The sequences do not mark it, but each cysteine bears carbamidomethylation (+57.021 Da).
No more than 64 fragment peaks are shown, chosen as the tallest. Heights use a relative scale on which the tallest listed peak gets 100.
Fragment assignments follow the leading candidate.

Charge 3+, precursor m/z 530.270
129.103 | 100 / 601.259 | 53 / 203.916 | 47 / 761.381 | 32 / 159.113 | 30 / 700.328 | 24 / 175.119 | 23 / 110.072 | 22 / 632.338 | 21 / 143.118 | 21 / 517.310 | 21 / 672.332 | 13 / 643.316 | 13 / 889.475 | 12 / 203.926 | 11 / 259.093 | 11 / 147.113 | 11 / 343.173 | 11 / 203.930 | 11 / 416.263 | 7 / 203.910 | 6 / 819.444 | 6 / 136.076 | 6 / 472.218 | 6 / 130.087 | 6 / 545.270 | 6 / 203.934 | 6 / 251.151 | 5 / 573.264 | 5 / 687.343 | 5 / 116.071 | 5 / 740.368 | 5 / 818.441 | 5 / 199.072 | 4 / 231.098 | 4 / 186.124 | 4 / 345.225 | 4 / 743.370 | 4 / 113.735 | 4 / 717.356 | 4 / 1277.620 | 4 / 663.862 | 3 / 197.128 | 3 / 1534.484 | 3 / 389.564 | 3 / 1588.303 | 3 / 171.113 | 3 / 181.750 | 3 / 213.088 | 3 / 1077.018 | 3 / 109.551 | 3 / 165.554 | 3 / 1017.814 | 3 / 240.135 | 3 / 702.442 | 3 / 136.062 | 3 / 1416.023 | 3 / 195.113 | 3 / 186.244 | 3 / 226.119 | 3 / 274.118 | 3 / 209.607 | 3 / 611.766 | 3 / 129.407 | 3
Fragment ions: 601.259 [b5], 761.381 [y7], 700.328 [b6], 175.119 [y1], 632.338 [y6], 517.310 [y5], 672.332 [y12-H2O^2], 889.475 [y8], 343.173 [b3], 416.263 [y4], 472.218 [b4], 573.264 [a5], 345.225 [y3], 743.370 [y7-H2O]
Rank 1: RADEEVKEDTAAVR (confidence 99%)
Modifications: none | Molecular formula: C64H109N21O26 | Theoretical neutral mass: 1587.7853 Da | Bonds covered: 10 of 13

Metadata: Protein digestion was performed with trypsin. Spectra were acquired on Q Exactive.